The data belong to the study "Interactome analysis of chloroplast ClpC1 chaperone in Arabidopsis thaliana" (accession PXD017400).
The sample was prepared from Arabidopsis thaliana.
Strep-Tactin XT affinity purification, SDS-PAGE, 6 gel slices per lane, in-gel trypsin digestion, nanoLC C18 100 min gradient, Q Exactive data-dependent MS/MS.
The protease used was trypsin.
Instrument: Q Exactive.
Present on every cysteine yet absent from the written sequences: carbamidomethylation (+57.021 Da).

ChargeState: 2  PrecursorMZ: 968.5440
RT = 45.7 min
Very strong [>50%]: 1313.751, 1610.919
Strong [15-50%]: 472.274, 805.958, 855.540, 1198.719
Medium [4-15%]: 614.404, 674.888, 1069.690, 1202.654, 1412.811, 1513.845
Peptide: VPEPTVDETIQILK[Formyl]GLR 85%
Calculated mass: 1935.0677 Da
Mass error: +3.0 ppm
Share of listed intensity explained: 84%
Cleavages seen: 8 of 16
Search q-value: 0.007
Source protein: Chaperone protein ClpC1, chloroplastic (CLPC1, Q9FI56)
Position in protein: 433-449
Taxon: Arabidopsis thaliana
Fragment annotation:
ion	m/z
y5	614.404
y14^2	805.958
y7	855.540
y9	1069.690
y10	1198.719
y11	1313.751
y12	1412.811
y13	1513.845
y14	1610.919